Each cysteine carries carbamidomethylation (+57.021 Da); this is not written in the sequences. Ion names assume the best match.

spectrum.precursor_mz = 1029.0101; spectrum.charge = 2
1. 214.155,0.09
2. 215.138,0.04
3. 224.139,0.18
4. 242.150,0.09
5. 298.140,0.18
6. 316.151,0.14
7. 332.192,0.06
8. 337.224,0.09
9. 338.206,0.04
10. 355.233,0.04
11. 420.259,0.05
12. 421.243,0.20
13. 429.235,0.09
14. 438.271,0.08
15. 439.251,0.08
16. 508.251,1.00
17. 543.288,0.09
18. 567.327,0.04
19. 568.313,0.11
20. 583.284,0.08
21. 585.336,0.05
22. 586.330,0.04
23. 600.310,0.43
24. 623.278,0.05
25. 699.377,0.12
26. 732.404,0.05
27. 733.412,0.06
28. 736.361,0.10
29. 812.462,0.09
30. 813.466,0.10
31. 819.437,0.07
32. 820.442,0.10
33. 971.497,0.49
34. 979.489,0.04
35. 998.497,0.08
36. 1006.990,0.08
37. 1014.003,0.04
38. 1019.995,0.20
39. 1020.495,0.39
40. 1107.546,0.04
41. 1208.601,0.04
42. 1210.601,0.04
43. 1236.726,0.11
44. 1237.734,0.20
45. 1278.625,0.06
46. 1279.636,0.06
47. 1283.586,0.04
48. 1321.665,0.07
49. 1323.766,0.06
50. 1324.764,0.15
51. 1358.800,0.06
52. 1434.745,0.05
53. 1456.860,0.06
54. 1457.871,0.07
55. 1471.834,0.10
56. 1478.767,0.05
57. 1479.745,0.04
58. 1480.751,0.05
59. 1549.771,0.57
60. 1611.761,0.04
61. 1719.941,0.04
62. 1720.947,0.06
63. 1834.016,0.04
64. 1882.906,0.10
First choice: unidentified
Measured neutral mass: 2056.006 Da

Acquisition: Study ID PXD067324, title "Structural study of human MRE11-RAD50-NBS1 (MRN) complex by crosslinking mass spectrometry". In terms of species, the sample is from Homo sapiens. Experimental condition: material: purified recombinant MRN complex with ATM and DNA; strain: Expi293F (expression host); treatment: BS3 crosslinking with 80 bp dsDNA, ATP and ATM; extract: in-gel trypsin digest. The digesting enzyme was trypsin. Run on Orbitrap Exploris 480. These are deconvoluted peaks, so an ion of higher charge, the precursor included, can appear at its 1+ m/z.